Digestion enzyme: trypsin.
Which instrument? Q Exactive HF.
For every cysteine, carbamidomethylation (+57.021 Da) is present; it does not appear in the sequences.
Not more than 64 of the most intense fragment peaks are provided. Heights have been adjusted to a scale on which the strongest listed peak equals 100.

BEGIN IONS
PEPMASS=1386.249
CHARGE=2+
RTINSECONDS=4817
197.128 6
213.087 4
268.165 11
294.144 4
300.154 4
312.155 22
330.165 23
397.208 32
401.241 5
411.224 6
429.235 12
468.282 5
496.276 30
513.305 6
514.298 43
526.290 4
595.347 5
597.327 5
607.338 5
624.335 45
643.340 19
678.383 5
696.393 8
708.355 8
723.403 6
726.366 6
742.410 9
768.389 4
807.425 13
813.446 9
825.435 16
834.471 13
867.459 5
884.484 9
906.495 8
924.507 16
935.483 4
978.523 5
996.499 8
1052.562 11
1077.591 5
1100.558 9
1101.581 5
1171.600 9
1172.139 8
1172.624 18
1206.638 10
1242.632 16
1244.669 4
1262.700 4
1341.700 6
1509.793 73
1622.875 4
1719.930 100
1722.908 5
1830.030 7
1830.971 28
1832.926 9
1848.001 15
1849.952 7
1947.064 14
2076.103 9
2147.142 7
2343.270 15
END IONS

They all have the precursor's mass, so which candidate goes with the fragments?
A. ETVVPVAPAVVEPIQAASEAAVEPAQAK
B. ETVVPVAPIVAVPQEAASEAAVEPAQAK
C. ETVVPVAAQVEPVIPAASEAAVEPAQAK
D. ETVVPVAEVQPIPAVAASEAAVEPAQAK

D, peptide ETVVPVAEVQPIPAVAASEAAVEPAQAK.

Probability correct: 0.99
What each peak is:
| m/z | ion |
|---|---|
| 514.298 | y5 |
| 643.340 | y6 |
| 742.410 | y7 |
| 813.446 | y8 |
| 884.484 | y9 |
| 1100.558 | y11 |
| 1171.600 | y12 |
| 1242.632 | y13 |
| 1341.700 | y14 |
| 1509.793 | y16 |
| 1622.875 | y17 |
| 1719.930 | y18 |
| 1848.001 | y19 |
| 1947.064 | y20 |
| 2076.103 | y21 |
| 2147.142 | y22 |
| 2343.270 | y24 |
| 1172.139 | y24(2+) |
| 330.165 | b3 |
| 429.235 | b4 |
| 526.290 | b5 |
| 696.393 | b7 |
| 825.435 | b8 |
| 924.507 | b9 |
| 1052.562 | b10 |
| 1262.700 | b12 |
| 867.459 | y9-17 |
| 996.499 | y10-17 |
| 1830.971 | y19-17 |
| 213.087 | b2-18 |
| 312.155 | b3-18 |
| 411.224 | b4-18 |
| 678.383 | b7-18 |
| 807.425 | b8-18 |
| 906.495 | b9-18 |
| 401.241 | a4 |
| 197.128 | int(VP) |
| 268.165 | int(PVA) |
| 300.154 | int(VAE) |
| 397.208 | int(PVAE) |
| 496.276 | int(PVAEV) |
| 624.335 | int(PVAEVQ) |